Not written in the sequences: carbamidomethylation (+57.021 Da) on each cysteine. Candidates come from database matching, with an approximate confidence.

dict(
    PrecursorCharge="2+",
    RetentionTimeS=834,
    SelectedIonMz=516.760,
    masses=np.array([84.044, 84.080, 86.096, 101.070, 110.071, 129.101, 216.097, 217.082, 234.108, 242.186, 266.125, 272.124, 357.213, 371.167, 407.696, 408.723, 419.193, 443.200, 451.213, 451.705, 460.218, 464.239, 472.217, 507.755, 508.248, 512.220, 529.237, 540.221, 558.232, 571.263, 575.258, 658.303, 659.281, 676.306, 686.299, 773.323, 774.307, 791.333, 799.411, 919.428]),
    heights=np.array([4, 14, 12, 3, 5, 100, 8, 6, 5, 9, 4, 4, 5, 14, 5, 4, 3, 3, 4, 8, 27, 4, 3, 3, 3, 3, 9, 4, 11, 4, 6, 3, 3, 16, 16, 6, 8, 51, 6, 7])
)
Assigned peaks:
ion	m/z
y2 +QS	234.108
y3 +H	371.167
y4 +T	472.217
y5 +G	529.237
y6 +F	676.306
y7 +D	791.333
y8 +K	919.428
y8(2+)	460.218
b2 +IK	242.186
b3 +D	357.213
b7	799.411
b8(2+) +Q	464.239
y2-H2O	216.097
y2-NH3	217.082
y6-NH3	659.281
y7-H2O	773.323
y7-NH3	774.307
y8-H2O(2+)	451.213
y8-NH3(2+)	451.705
prec-H2O(2+)	507.755
prec-NH3(2+)	508.248
internal HQ	266.125
imm Q-NH3	84.044
imm K-NH3	84.080
imm L/I	86.096
imm Q	101.070
imm H	110.071
Likeliest peptide: IKDFGTHQS - firm
Modifications: none
Calculated monoisotopic mass: 1031.5036 Da
Bond coverage: 8 of 8

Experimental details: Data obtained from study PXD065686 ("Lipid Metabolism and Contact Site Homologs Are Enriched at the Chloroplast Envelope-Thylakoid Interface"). The sample analysed here came from Lathyrus oleraceus. Sample conditions: material: chloroplast membrane fraction; extract: sucrose gradient membrane fraction, in-gel tryptic digest. Proteins were subjected to digestion with trypsin. The peptides were measured on Orbitrap Eclipse.